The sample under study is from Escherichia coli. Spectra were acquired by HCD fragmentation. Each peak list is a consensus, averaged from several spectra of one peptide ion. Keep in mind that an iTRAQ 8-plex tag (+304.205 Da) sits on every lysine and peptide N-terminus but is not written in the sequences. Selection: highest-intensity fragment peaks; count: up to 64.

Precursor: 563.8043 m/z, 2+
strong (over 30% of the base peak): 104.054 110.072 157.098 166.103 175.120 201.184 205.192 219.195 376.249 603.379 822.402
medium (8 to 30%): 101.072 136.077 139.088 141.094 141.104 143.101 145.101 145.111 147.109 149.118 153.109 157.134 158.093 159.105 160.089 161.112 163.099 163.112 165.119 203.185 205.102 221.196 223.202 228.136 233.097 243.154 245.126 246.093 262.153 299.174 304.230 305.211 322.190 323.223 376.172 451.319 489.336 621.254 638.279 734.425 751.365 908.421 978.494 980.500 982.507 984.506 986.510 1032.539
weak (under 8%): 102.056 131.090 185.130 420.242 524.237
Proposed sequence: AINMMSR
Confidence: 99%
Other contenders: none
Mods: only the fixed ones
Formula: C39[13C]7H83N14[15N]O13S2
Calculated monoisotopic mass: 1125.5941 Da
Intensity explained: 26%
Bond coverage: 6 of 6
Assignments:
104.054,imm. M
158.093,y1-NH3
175.120,y1
245.126,y2-NH3
262.153,y2
305.211,whole tag
376.249,b1
489.336,b2
524.237,y4
603.379,b3
621.254,y5-NH3
638.279,y5
734.425,b4
751.365,y6